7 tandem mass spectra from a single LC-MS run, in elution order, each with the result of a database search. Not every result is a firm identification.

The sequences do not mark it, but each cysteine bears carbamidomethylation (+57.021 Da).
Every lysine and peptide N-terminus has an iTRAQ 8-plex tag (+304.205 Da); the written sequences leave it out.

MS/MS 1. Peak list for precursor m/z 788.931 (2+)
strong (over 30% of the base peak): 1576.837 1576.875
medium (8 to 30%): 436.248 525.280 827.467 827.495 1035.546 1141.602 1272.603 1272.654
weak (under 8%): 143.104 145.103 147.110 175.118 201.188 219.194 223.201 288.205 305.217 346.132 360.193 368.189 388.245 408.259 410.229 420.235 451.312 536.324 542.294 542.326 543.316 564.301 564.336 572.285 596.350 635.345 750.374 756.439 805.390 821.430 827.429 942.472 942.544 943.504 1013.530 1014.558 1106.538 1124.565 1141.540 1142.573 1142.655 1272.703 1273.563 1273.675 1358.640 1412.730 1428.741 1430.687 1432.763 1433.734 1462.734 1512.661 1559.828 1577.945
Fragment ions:
175.118,y1
368.189,internal-PAAQ
408.259,a1
436.248,b1
525.280,y5-17
536.324,a2
564.301,b2
635.345,b3
750.374,b4
756.439,y7
827.467,y8
1013.530,y10
1035.546,b7
1124.565,y11-17
1141.602,y11
1576.837,p
First choice: MQADATLPAAQR (secure, 99%)
Modified residues: only the fixed ones; Elemental formula: C59[13C]7H113N20[15N]O21S; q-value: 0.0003

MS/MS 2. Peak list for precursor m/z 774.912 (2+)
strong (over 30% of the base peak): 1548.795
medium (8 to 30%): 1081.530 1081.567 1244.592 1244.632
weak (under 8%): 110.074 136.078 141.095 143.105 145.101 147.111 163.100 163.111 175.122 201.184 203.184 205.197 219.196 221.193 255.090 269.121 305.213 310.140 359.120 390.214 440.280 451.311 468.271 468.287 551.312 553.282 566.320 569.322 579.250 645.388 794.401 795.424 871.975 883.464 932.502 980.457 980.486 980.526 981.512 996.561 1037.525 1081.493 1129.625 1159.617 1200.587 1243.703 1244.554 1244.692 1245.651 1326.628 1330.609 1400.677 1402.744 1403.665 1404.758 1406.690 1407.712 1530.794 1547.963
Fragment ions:
136.078,immonium Y
175.122,y1
305.213,tag ion
390.214,y3
440.280,a1
468.271,b1
551.312,b2-18
553.282,y4
569.322,b2
794.401,y6
883.464,b4
980.486,y7
996.561,b5
1081.530,y8
1159.617,b6
First choice: YTWQIYSQR (secure, 99%)
Modified residues: only the fixed ones; Elemental formula: C65[13C]7H105N18[15N]O19; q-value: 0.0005

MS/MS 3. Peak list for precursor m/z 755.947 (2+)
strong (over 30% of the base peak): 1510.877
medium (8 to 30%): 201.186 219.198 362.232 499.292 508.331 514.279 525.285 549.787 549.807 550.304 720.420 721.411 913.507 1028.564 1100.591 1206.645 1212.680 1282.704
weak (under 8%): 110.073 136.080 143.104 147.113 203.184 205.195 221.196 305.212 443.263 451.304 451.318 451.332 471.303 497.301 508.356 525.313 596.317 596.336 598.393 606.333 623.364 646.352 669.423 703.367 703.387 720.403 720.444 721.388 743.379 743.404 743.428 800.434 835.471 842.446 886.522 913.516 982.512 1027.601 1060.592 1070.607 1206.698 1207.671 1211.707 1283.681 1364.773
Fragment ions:
305.212,tag ion
362.232,b1
451.318,y1
497.301,a2
596.336,b3
598.393,y2
669.423,y3
743.404,b4
913.507,b6
1060.592,b7
First choice: GYAFVAFK (probable, 90%)
Modified residues: only the fixed ones; Elemental formula: C60[13C]14H111N15[15N]2O16; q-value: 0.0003
Probably mixed in: GHFGPINALAFNPDGK (3+), giving b2 499.292, y3 623.364, b4 703.387, y4 720.420, b5 800.434, b6 913.516

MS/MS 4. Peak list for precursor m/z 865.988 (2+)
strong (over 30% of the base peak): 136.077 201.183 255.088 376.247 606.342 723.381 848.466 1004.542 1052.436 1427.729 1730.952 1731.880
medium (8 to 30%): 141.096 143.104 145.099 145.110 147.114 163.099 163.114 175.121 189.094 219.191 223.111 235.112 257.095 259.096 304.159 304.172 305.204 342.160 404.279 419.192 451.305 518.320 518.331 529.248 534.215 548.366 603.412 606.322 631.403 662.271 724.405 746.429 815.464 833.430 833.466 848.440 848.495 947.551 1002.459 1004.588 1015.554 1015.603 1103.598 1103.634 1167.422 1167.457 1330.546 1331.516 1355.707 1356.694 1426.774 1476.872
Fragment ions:
136.077,immonium Y
175.121,y1
376.247,b1
723.381,y7
1355.707,y12
First choice: ALQLYDSGVFTGR (uncertain, 55%)

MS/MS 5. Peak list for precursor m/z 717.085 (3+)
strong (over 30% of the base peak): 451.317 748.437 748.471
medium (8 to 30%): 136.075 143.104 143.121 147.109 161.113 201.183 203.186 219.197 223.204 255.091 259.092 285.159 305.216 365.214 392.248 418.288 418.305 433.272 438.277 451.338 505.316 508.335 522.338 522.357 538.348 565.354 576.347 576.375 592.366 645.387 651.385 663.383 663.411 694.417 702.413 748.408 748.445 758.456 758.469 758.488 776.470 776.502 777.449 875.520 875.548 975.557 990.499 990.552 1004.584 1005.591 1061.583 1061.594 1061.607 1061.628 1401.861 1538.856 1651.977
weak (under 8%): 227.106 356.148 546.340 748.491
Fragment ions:
392.248,b1
451.317,y1
522.357,y2
576.375,b3
645.387,b4-18
651.385,y3
663.411,b4
748.445,y4
758.469,b5-18
776.470,b5
875.548,b6
1004.584,b7
1061.607,b8
First choice: SIASLVEGLNIPEAK (secure, 99%)
Modified residues: only the fixed ones; Elemental formula: C82[13C]14H165N23[15N]2O29; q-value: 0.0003

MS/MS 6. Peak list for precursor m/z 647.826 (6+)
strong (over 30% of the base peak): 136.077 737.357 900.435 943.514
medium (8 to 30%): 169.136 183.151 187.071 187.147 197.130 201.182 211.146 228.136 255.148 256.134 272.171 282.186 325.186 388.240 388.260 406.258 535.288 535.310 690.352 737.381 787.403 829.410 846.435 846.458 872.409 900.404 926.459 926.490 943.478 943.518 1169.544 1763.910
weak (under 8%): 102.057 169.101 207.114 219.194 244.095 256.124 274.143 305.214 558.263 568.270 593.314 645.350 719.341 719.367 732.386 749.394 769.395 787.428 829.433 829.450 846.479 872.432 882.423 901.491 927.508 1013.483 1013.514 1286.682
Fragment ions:
136.077,immonium Y
187.071,internal-GE
211.146,internal-PL
228.136,internal-VQ
255.148,y2-17
272.171,y2
305.214,tag ion
325.186,internal-VQP
406.258,b1
535.310,b2
568.270,internal-PVQGGE
593.314,y10^2+
645.350,y5-17
719.341,b4-18
732.386,y6-17
737.357,b4
749.394,y6
829.433,y7-17
846.458,y7
872.432,a5
882.423,y16^2+
900.435,b5
926.490,y8-17
943.514,y8
1013.514,b6
1169.544,b8-18
1286.682,y11
First choice: TESDYLSSVVQPLAPVQGGEFSTLEPPSFSRPR (probable, 90%)
Modified residues: only the fixed ones; Elemental formula: C166[13C]7H269N44[15N]O56; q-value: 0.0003

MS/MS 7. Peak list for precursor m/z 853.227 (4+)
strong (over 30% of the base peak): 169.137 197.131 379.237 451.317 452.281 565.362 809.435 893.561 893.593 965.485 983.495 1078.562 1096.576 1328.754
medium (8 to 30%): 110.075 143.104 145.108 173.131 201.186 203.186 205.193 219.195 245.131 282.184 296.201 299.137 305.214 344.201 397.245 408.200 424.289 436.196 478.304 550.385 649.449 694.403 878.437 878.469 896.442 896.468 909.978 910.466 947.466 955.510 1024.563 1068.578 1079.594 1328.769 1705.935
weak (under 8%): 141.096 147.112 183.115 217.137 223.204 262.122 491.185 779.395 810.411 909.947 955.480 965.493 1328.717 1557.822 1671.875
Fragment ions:
305.214,tag ion
397.245,internal-SIPV
424.289,a1
436.196,internal-PSNH
451.317,y1
452.281,b1
491.185,internal-FNND
550.385,y2
565.362,b2
649.449,y3
694.403,b3
809.435,b4
878.469,b5-18
893.561,y5
896.468,b5
909.978,y13^2+
965.485,b6-18
983.495,b6
1068.578,a7
1078.562,b7-18
1096.576,b7
1328.769,y9
1557.822,y11
1671.875,y12
First choice: FIEDSSIPVVTVFNNDPSNHPFVVK (secure, 99%)
Modified residues: only the fixed ones; Elemental formula: C143[13C]14H241N37[15N]2O45; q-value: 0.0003

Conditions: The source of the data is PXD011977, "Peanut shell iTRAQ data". Source species: Arachis hypogaea. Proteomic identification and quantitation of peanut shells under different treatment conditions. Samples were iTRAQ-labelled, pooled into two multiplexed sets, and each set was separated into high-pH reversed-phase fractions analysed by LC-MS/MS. Experimental condition: run type: fraction series; material: shell; extract: high-pH reversed-phase peptide fraction; itraq channels: mixed treatment conditions. The protease here was trypsin. Acquired on TripleTOF 5600.